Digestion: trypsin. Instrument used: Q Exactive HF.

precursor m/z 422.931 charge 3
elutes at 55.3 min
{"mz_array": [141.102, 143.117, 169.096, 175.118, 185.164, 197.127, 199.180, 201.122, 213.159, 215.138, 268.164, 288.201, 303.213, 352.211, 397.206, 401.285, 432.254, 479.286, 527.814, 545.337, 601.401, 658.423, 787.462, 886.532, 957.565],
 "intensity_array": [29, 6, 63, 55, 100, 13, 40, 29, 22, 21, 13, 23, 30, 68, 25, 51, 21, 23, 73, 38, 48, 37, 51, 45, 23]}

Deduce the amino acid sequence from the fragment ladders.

Precursor neutral mass is 1265.771 Da (m/z 422.931, charge state 3+).

y series, read from the C-terminus, starting from water plus a proton (19.018):
y1 175.118: +156.100 = R
y2 303.213: +128.095 = K
y3 432.254: +129.041 = E
y4 545.337: +113.083 = L/I
y5 658.423: +113.086 = L/I
y6 787.462: +129.039 = E
y7 886.532: +99.070 = V
y8 957.565: +71.033 = A
Spacing between the final y ion and MH+: 309.21 = a stretch that the mass alone does not identify

These steps get as far as <gap 309.21>AVELLEKR, leaving the gaps open. I and L are not distinguished.

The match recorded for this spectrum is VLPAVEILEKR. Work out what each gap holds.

VLP accounts for the 309.21 gap (calc. 309.205).
Whole peptide: calculated 1265.771 Da, measured 1265.771.

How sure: 0.99
Peak identities: 175.12 y(1), 303.21 y(2), 432.25 y(3), 545.34 y(4), 658.42 y(5), 787.46 y(6), 886.53 y(7), 957.57 y(8), 479.29 y(8)++, 527.81 y(9)++, 352.21 y(9)+++, 213.16 b(2), 185.16 a(2), 141.10 PA-CO internal, 169.10 PA internal, 268.16 PAV internal, 397.21 PAVE internal